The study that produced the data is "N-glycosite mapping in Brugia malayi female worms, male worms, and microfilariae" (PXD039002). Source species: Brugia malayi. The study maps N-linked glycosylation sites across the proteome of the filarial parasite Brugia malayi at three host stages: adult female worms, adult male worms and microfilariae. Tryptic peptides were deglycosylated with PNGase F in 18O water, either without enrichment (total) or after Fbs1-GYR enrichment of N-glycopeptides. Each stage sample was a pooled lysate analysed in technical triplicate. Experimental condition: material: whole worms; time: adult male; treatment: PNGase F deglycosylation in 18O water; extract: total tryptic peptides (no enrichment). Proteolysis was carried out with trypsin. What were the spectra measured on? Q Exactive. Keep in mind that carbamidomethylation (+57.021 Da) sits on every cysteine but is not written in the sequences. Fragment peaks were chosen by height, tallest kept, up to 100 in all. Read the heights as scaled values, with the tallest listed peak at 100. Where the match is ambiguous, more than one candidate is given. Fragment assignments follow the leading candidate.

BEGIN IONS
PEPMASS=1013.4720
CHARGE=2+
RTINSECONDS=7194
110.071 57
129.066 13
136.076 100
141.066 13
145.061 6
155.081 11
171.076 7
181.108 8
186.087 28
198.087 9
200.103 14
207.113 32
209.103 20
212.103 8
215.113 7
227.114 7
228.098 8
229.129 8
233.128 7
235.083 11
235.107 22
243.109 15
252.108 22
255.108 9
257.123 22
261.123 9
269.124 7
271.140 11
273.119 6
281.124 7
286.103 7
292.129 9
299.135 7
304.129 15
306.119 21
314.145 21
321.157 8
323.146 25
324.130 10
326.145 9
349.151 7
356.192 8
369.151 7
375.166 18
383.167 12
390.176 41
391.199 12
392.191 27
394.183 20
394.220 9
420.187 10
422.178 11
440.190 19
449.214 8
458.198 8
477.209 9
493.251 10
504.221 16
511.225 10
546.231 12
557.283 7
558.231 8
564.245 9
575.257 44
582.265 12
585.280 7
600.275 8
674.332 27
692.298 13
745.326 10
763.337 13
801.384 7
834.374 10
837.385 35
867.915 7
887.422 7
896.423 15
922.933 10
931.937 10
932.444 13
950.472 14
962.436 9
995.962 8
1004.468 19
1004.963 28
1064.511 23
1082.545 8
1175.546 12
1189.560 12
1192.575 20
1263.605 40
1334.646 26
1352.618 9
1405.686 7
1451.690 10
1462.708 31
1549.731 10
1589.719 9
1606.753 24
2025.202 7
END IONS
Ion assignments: 110.071 immonium H, 129.066 internal AG, 136.076 immonium Y, 145.061 internal GS, 181.108 internal HA-CO, 186.087 internal AN, 200.103 internal AQ, 207.113 a2+, 209.103 internal HA, 215.113 internal QN-CO, 235.107 b2+, 243.109 internal QN, 252.108 internal NH, 257.123 internal AGGA, 271.140 internal AAQ, 273.119 internal GAGS, 292.129 b3+, 314.145 internal AQN, 321.157 a4+, 323.146 internal ANH, 349.151 b4+, 356.192 internal QNL, 390.176 y3+, 391.199 internal NLY, 392.191 a5+, 394.183 internal ANHA, 420.187 b5+, 449.214 a6+, 477.209 b6+, 504.221 y4+, 546.231 b7-H2O+, 558.231 y5-NH3+, 564.245 b7+, 575.257 y5+, 674.332 y6+, 692.298 b9+, 745.326 b10-H2O+, 763.337 b10+, 834.374 b11+, 837.385 y7+, 867.915 y18++, 887.422 b19++, 896.423 y19++, 922.933 b20++, 931.937 y20++, 932.444 y20++ isotope, 950.472 y8+, 962.436 b12+, 1004.468 parent-H2O++, 1004.963 parent-NH3++, 1064.511 y9+, 1175.546 y10-NH3+, 1189.560 b14+, 1192.575 y10+, 1263.605 y11+, 1334.646 y12+, 1352.618 b15+, 1405.686 y13+, 1451.690 b16+, 1462.708 y14+, 1549.731 y15+, 1589.719 y16-NH3+, 1606.753 y16+
Top hit: YAGGAGSGAAAQNLYVANHAY - 0.99
Modified residues: none; Formula: C89H128N26O29; Precursor error: -2.3 ppm; Organism: Brugia malayi; Stretches of unproven order: none